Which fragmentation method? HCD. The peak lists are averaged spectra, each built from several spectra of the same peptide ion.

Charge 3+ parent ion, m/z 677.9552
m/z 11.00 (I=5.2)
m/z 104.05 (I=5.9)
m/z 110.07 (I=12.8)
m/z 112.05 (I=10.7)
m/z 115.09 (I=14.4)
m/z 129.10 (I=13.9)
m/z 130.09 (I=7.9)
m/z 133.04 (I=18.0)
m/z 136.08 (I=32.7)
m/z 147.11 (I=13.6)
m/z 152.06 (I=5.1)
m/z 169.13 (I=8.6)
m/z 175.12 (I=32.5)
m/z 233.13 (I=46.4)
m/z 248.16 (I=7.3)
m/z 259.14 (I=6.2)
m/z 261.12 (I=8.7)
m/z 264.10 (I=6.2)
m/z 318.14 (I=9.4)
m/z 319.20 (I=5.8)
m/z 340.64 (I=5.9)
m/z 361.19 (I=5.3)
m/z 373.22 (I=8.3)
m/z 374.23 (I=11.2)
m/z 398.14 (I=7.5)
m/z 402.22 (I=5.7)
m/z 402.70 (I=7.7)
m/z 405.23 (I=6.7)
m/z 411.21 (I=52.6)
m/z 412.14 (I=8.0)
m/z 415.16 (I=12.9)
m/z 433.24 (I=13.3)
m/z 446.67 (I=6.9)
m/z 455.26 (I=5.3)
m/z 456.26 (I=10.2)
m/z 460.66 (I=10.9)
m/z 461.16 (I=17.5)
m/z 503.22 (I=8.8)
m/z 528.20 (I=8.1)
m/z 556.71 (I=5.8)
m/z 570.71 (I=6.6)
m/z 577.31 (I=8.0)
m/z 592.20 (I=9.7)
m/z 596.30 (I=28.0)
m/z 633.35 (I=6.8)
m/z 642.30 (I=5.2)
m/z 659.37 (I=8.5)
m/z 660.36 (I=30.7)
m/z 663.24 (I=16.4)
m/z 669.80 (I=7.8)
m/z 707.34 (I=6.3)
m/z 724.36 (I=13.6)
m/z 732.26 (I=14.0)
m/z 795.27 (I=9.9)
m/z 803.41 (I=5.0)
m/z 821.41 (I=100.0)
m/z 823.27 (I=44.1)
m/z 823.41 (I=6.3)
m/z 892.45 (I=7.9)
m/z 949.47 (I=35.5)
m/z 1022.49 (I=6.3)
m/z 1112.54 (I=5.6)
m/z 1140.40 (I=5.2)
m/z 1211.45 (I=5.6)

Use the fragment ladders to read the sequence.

Precursor m/z 677.9552 at 3+ works out to 2030.844 Da neutral mass.

y ladder, starting at 19.018 for water plus a proton, read from the C-terminus:
y1 147.11: +128.09 = K
y2 248.16: +101.05 = T
y3 319.20: +71.04 = A
y4 433.24: +114.04 = N
y5 596.30: +163.06 = Y
y6 724.36: +128.06 = Q
y7 821.41: +97.05 = P
y8 892.45: +71.04 = A
y9 949.47: +57.02 = G
y10 1112.54: +163.07 = Y
MH+ minus the last y ion: 919.31 = a gap of unknown composition

b series, reading in from the N-terminus, initial value a proton (1.007):
b? 461.16: +460.15 = a gap of unknown composition
b? 592.20: +131.04 = M
b? 663.24: +71.04 = A
b? 823.27: +160.03 = a gap (could be C + G, in either order)
b? 1140.40: +317.13 = a gap (could be M + W, in either order)
b? 1211.45: +71.05 = A

From b 823.27, y 1112.54 and the neutral mass: 97.05 = P

That gives [460.15 Da]MA[160.03 Da]PYGAPQYNATK; these steps do not settle the rest.

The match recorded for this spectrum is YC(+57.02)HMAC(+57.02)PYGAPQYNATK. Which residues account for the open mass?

460.15 = YC(+57.02)H (calculated 460.153)
160.03 = C(+57.02) (calculated 160.031)
Calculated mass 2030.844 Da; observed 2030.844 Da.

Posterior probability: 99%
Ions assigned: y1 = 147.11, y2 = 248.16, y3 = 319.20, y4 = 433.24, y5 = 596.30, y6 = 724.36, y7 = 821.41, y7++ = 411.21, y8 = 892.45, y9 = 949.47, y10 = 1112.54, b3 = 461.16, b4 = 592.20, b5 = 663.24, b6 = 823.27, b6++ = 412.14, b7++ = 460.66, b9 = 1140.40, b9++ = 570.71, b10 = 1211.45, y1-H2O = 129.10, y1-NH3 = 130.09, y6-NH3 = 707.34, y7-H2O = 803.41, y7-NH3++ = 402.70, a6 = 795.27, internal PY-CO = 233.13, internal PY = 261.12, internal PYG = 318.14, internal PQYN = 503.22, Imm-M = 104.05, Imm-H = 110.07, Imm-C(cam) = 133.04, Imm-Y = 136.08